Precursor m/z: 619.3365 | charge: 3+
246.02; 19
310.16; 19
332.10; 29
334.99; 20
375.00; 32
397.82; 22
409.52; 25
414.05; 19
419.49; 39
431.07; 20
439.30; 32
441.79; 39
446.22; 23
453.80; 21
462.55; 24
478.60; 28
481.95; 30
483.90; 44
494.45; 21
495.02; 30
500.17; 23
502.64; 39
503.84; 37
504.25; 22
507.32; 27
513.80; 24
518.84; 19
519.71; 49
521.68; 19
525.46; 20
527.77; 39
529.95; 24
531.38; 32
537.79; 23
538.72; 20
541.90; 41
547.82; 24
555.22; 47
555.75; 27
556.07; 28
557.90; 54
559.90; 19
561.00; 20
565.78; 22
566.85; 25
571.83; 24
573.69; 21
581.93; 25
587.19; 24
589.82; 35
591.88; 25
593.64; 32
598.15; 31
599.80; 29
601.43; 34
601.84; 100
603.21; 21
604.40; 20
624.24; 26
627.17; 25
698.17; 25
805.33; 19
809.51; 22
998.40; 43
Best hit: ALM[Oxidation]LGKDIGPQLVEEAR [99%]
Mass error: +0.2 ppm | Protein match: Acetylornithine aminotransferase (argD, Q0K7C1) | Residues: 334-350
Peaks accounted for: 557.90 = y15+++ | 998.40 = y9+ | 375.00 = y3+ | 332.10 = b3+ | 627.17 = b12++ | 504.25 = y4+ | 603.21 = y5+ | 246.02 = y2+

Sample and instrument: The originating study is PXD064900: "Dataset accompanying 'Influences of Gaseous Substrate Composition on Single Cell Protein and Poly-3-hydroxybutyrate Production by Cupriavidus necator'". The sample is from Cupriavidus necator H16. Sample conditions: strain: H16 (ATCC 17699); material: cell pellet; medium: defined minimal medium DSM 55 modified. Cleaved with trypsin. Measurements were performed with Orbitrap Fusion Lumos as the instrument. Fragments were measured at unit resolution, so match them within 0.5 m/z.